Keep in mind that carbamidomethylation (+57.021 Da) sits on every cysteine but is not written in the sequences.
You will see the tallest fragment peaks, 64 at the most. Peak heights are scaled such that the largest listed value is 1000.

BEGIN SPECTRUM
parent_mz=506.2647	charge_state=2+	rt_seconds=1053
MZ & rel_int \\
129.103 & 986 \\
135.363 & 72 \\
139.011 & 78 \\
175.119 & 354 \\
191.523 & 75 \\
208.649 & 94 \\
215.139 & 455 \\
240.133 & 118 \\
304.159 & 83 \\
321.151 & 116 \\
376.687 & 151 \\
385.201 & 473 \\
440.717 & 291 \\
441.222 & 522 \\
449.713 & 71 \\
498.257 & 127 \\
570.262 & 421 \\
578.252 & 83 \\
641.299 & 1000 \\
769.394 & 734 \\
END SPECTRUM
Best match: LEKAEHER
Match confidence: very high
Modified residues: none
Molecular formula: C42H70N14O15
Precursor error: +0.3 ppm
Intensity explained: 73%
Neutral mass: 1010.515 Da
What each peak is:
y5 641.299
y6 769.394
y3 441.222
y6++ 385.201
a2 215.139
y4 570.262
y1 175.119
y7-H2O++ 440.717
y6-NH3++ 376.687
y5++ 321.151
y2 304.159

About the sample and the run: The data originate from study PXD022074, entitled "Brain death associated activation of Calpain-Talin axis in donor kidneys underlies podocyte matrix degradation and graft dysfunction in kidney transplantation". The sample is from Homo sapiens. Recorded for this sample: run type: fraction series; material: kidney cortex biopsy, pooled; fraction: gel slice 04. Digestion protease: trypsin. The mass spectrometer was Q Exactive HF.